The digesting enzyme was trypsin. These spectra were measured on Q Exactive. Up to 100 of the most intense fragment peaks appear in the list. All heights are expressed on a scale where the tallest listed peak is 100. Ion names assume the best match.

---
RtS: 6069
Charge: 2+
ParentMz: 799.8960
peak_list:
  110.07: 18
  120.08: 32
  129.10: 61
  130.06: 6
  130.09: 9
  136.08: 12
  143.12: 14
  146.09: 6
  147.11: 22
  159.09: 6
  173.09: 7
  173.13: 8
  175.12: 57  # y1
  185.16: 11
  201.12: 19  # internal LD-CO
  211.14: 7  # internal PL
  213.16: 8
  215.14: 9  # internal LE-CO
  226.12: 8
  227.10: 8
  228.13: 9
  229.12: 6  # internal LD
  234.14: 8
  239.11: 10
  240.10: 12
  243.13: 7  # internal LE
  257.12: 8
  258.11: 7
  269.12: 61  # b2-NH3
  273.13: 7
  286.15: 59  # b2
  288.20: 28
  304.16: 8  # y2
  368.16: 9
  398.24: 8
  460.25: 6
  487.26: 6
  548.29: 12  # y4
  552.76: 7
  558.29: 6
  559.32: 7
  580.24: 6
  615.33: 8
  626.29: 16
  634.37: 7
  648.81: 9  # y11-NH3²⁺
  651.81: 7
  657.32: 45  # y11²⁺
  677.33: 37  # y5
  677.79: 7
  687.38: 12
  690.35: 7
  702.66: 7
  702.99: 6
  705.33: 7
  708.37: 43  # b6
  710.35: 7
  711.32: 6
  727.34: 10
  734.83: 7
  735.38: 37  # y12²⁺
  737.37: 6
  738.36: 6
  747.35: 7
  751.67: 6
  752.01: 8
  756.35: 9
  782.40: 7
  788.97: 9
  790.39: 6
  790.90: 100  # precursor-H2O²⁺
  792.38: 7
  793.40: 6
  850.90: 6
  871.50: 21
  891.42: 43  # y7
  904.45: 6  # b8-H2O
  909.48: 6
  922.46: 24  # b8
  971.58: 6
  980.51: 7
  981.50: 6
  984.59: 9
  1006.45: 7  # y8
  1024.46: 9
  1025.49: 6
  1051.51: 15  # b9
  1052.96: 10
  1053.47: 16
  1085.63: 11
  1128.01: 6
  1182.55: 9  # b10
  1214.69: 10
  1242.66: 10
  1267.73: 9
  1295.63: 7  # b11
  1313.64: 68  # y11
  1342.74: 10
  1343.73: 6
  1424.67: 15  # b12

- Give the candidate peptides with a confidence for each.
  ERPPLDVDEMLER (0.99)

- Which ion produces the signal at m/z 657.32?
  m/z 657.32 corresponds to y11²⁺, i.e. the last 11 residues (PPLDVDEMLER), charge 2+.